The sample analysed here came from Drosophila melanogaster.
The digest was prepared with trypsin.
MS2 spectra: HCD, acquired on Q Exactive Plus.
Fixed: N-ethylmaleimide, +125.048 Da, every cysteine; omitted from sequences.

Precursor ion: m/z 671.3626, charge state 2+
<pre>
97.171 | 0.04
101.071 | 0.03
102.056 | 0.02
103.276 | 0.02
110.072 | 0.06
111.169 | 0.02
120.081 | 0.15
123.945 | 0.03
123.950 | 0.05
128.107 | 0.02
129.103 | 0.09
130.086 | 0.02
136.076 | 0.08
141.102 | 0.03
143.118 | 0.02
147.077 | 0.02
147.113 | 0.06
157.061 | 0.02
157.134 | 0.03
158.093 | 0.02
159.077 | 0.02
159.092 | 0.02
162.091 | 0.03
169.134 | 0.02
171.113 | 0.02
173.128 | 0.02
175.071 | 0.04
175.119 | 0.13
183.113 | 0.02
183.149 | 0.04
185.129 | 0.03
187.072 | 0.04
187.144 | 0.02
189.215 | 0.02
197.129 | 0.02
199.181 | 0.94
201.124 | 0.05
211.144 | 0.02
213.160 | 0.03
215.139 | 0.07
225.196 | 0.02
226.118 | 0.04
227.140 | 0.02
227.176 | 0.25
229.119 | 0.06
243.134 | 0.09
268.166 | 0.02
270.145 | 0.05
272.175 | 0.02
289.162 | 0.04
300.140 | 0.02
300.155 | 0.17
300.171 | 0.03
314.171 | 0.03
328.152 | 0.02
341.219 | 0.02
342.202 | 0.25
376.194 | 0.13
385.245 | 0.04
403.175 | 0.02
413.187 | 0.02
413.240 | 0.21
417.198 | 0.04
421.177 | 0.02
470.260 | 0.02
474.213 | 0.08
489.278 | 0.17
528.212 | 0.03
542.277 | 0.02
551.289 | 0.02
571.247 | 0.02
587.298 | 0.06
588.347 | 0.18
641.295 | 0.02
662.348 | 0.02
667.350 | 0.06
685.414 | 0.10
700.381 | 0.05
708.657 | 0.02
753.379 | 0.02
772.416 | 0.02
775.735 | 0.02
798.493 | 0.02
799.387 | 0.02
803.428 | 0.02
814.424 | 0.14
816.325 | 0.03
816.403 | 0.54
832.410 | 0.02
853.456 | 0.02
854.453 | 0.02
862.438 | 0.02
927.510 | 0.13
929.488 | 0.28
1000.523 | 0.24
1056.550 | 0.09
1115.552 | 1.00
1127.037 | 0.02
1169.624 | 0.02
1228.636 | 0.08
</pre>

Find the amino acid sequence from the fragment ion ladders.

The uncharged mass of the precursor at m/z 671.3626 (2+) is 1340.711 Da.

From a start of water plus a proton (19.018), the y ions read from the C-terminal end:
y1 175.119: +156.101 = R
y2 289.162: +114.043 = N
y3 376.194: +87.032 = S
y4 489.278: +113.084 = L/I
y5 588.347: +99.069 = V
y6 816.403: +228.056 = C(+125.05)
y7 929.488: +113.085 = L/I
y8 1000.523: +71.035 = A
y9 1115.552: +115.029 = D
y10 1228.636: +113.084 = L/I
Mass difference, last y ion to MH+: 113.08 = L/I

Reading the b ions from the N-terminus, with a proton (1.007) as the start:
b2 227.176: +226.169 = maybe L/I + L/I
b3 342.202: +115.026 = D
b4 413.240: +71.038 = A
b ion 853.456: +440.216 = unidentified residues

The assignment is LIDALCVLSNR, and calculation gives its mass as 1340.712 Da. The mass differences alone cannot distinguish L from I.

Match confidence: 99%
Marked peaks:
157.13 → int(AL-CO)
158.09 → y1-NH3
159.08 → int(DA-CO)
173.13 → int(LS-CO)
175.12 → y1
183.11 → int(LS-H2O)
185.13 → int(AL)
187.07 → int(DA)
199.18 → a2
201.12 → int(LS)
213.16 → int(VL)
227.18 → b2
229.12 → int(ID)
289.16 → y2
300.16 → int(IDA)
342.20 → b3
376.19 → y3
385.25 → a4
413.19 → int(ALC)
413.24 → b4
489.28 → y4
528.21 → int(DALC)
588.35 → y5
816.40 → y6
853.46 → b7
854.45 → b7 M+1
929.49 → y7
1000.52 → y8
1115.55 → y9
1228.64 → y10
Apparently also in the isolation window: SSLELNILACR (2+, m/z 672.35): b2 175.07, y2 403.18, b4 417.20, y3 474.21, y4 587.30, y5 700.38, y6 814.42, y7 927.51, y8 1056.55